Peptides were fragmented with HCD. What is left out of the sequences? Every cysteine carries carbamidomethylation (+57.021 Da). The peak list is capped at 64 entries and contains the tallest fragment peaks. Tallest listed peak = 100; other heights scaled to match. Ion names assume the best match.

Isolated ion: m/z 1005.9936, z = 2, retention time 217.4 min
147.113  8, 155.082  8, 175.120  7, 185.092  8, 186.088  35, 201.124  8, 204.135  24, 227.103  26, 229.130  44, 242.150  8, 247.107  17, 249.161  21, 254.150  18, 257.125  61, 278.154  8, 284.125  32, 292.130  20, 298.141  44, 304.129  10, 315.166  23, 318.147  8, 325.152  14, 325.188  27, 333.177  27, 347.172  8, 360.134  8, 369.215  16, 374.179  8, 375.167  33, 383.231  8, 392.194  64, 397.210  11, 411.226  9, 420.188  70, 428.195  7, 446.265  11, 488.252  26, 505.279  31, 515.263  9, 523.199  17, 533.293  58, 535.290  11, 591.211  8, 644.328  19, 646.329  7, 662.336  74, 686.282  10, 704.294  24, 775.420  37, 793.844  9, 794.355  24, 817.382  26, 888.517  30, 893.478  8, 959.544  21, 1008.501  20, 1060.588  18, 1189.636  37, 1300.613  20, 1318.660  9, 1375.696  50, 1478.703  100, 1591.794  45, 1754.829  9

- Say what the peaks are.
    147.113 y1 +K
  204.135 y2 +G
  333.177 y3 +E
  446.265 y4 +I
  533.293 y5 +S
  662.336 y6 +E
  775.420 y7 +I
  888.517 y8 +L
  959.544 y9 +A
  1060.588 y10 +T
  1189.636 y11 +E
  1318.660 y12 +E
  1375.696 y13 +G
  1478.703 b14
  315.166 y3-H2O
  644.328 y6-H2O
  292.130 internal-GAY

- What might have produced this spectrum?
  1. AGAYICGEETALIESIEGK - good, 95%

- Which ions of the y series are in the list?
  y1, y2, y3, y4, y5, y6, y7, y8, y9, y10, y11, y12 and y13.